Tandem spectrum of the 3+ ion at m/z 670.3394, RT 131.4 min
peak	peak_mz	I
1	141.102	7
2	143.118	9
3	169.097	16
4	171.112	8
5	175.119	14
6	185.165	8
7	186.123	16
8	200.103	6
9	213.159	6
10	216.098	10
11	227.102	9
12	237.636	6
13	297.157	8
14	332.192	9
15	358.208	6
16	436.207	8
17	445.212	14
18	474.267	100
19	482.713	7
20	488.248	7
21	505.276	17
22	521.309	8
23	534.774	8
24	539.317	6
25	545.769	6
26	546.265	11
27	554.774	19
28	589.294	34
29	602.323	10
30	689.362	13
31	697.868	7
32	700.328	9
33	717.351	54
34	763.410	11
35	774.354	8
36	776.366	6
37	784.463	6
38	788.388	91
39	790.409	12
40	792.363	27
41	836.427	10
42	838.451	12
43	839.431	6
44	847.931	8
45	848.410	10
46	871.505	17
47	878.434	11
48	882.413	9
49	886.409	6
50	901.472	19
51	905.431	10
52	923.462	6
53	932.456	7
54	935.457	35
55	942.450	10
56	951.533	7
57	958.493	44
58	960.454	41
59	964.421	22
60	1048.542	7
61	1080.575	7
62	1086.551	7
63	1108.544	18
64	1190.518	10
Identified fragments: 143.118 -> int(GL-CO), 171.112 -> int(GL), 175.119 -> y1, 200.103 -> int(AQ), 216.098 -> int(SQ), 237.636 -> y4 2+, 358.208 -> b3, 474.267 -> y4, 488.248 -> b4-NH3, 505.276 -> b4, 534.774 -> y10-H2O 2+, 545.769 -> b10-H2O 2+, 546.265 -> b10-NH3 2+, 554.774 -> b10 2+, 589.294 -> y5, 602.323 -> b5, 689.362 -> b6, 700.328 -> y6-NH3, 717.351 -> y6, 788.388 -> y7, 836.427 -> b7, 901.472 -> y8, 923.462 -> b8, 932.456 -> y17-NH3 2+, 958.493 -> y9, 1086.551 -> y10, 1108.544 -> b10
Candidates, best first:
#1 [+57.0215]-ATKFPSFSQGLAQDPTTR	60%
#2 ATK[+57.0215]FPSFSQGLAQDPTTR	15%
Localization is not certain.
Neutral mass: 2007.996 Da

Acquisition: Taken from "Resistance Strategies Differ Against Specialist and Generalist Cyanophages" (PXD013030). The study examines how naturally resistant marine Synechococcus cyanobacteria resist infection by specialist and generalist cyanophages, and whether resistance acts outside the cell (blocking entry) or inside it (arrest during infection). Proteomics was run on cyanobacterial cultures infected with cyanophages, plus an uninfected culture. The sample: organism: Synechococcus; treatment: cyanophage infection. The proteins had been digested by trypsin. MS2 spectra: HCD, acquired on Q Exactive.